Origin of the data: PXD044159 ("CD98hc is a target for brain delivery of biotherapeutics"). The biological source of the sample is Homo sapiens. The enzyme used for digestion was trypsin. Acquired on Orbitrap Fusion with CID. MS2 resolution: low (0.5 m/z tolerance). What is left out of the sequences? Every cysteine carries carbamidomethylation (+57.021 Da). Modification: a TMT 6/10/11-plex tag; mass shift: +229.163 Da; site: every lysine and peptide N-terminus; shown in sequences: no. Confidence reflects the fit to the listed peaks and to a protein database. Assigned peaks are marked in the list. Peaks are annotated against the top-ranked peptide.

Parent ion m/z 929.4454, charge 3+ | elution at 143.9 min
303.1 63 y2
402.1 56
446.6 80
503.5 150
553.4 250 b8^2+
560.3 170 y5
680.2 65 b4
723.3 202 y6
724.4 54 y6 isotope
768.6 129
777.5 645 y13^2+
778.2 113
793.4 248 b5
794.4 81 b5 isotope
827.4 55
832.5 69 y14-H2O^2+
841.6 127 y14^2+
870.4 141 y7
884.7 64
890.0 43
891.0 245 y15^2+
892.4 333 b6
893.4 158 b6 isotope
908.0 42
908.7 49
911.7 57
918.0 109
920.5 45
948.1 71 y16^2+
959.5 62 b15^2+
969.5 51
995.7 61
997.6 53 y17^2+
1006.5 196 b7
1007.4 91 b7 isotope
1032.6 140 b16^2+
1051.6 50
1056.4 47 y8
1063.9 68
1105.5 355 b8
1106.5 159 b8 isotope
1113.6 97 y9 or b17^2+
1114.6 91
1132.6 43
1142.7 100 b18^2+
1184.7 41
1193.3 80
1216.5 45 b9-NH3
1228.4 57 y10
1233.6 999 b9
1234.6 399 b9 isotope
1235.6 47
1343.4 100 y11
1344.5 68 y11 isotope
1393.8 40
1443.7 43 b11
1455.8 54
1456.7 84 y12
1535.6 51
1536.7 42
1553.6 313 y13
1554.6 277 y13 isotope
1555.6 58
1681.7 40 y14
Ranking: {"DGDYIVNVQPIDDGWM(ox)YGTVQR": 0.99}
PTMs: oxidation on M16
Error: -2.7 ppm
Share of listed intensity explained: 79%
Backbone bonds with an ion: 15 of 21
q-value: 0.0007
Taxon: Homo sapiens
Neutral mass: 2785.314 Da